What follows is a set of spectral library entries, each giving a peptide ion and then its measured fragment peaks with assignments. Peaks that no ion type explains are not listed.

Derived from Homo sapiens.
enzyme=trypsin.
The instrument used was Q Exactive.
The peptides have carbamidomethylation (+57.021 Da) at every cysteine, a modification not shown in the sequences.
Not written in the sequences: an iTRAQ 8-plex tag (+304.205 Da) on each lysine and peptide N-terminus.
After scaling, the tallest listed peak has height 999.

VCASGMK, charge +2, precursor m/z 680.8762
(376.284;224) [a1]
(404.278;999) [b1]
(451.315;585) [y1]
(564.310;279) [b2]
(635.346;191) [b3]
(639.379;156) [y3]
(726.406;171) [y4]
(779.402;213) [b5]
(957.475;231) [y6]
Estimated probability: 0.99

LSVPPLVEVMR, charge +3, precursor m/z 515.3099
(175.119;385) [y1]
(183.149;451) [internal-PL-CO]
(211.144;309) [internal-PL]
(229.119;95) [internal-VE]
(289.134;100) [y2-NH3]
(308.197;81) [internal-PPL]
(310.211;80) [internal-PLV]
(390.301;130) [a1]
(405.228;259) [y3]
(418.294;680) [b1]
(422.242;174) [y7(2+)]
(439.255;125) [internal-PLVE]
(470.769;272) [y8(2+)]
(477.332;94) [a2]
(487.316;999) [b2-H2O]
(505.326;647) [b2]
(534.270;267) [y4]
(576.408;135) [a3]
(586.384;273) [b3-H2O]
(604.395;351) [b3]
(633.339;613) [y5]
(746.424;419) [y6]
(843.476;891) [y7]
(940.527;244) [y8]
Estimated probability: 0.99

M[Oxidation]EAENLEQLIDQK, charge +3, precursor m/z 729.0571
(101.071;301) [Imm-Q]
(102.055;231) [Imm-E]
(240.098;305) [internal-EQ-H2O]
(242.150;164) [internal-QL]
(258.108;199) [internal-EQ]
(305.209;319) [intact tag]
(451.315;999) [y1]
(452.246;303) [b1]
(561.361;148) [y2-H2O]
(562.348;430) [y2-NH3]
(579.374;542) [y2]
(581.287;305) [b2]
(652.323;296) [b3]
(694.401;752) [y3]
(781.367;326) [b4]
(807.484;419) [y4]
(831.408;209) [b5-CH4SO]
(895.409;791) [b5]
(1008.493;291) [b6]
(1137.537;234) [b7]
Estimated probability: 0.99

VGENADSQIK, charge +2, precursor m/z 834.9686
(305.209;435) [intact tag]
(376.284;218) [a1]
(404.278;999) [b1]
(451.315;504) [y1]
(461.301;182) [b2]
(564.397;138) [y2]
(590.343;172) [b3]
(704.383;212) [b4]
(779.490;227) [y4]
(890.448;256) [b6]
(1105.542;150) [b8]
Estimated probability: 0.99

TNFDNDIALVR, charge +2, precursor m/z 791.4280
(158.093;170) [y1-NH3]
(175.119;999) [y1]
(257.161;143) [y2-NH3]
(458.308;155) [y4]
(520.301;188) [b2]
(571.393;919) [y5]
(782.401;180) [b4]
(800.464;427) [y7]
(1011.467;284) [b6]
(1062.561;162) [y9]
(1176.594;305) [y10]
Estimated probability: 0.99